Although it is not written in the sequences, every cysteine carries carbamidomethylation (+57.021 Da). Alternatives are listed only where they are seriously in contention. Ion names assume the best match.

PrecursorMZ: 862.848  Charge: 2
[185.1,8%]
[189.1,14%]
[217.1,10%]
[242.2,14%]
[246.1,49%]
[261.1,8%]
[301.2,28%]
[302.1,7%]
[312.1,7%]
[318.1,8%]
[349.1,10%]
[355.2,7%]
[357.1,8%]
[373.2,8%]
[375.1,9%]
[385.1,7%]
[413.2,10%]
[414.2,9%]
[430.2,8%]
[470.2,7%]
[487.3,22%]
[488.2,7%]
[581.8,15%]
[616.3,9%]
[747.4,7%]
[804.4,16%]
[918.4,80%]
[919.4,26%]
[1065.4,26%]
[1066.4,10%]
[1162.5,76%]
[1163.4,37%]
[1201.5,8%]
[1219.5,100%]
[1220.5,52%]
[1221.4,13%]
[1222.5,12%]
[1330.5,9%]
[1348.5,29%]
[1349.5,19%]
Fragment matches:
mz,ion
185.1,y1 +R(+10.01)
242.2,y2 +G
373.2,y3 +M
487.3,y4 +N
616.3,y5 +E
747.4,y6 +M
804.4,y7 +G
918.4,y9 +GG
1065.4,y10 +F
1162.5,y11 +P
581.8,y11^2
1219.5,y12 +G
1348.5,y13 +E
189.1,b2 +MG
246.1,b3 +G
355.2,y3-H2O
470.2,y4-NH3
1201.5,y12-H2O
1330.5,y13-H2O
349.1,a4
919.4,y9 M+1
1066.4,y10 M+1
1163.4,y11 M+1
1220.5,y12 M+1
1349.5,y13 M+1
First choice: MGGMEGPFGGGMENMGR(+10.01)
Probability correct: 99%
PTMs: a heavy SILAC label on R17; Elemental formula: C62[13C]6H107N17[15N]4O23S4; Calculated monoisotopic mass: 1723.6814 Da; Intensity explained: 81%; Protein: Heterogeneous nuclear ribonucleoprotein M (HNRNPM, P52272); Location: 346-362

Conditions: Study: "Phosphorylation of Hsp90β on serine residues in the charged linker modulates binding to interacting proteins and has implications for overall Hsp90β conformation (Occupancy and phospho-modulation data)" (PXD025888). Species sampled: Homo sapiens. Data were collected on Orbitrap Fusion. Fragment masses are of low resolution, good to about 0.5 m/z.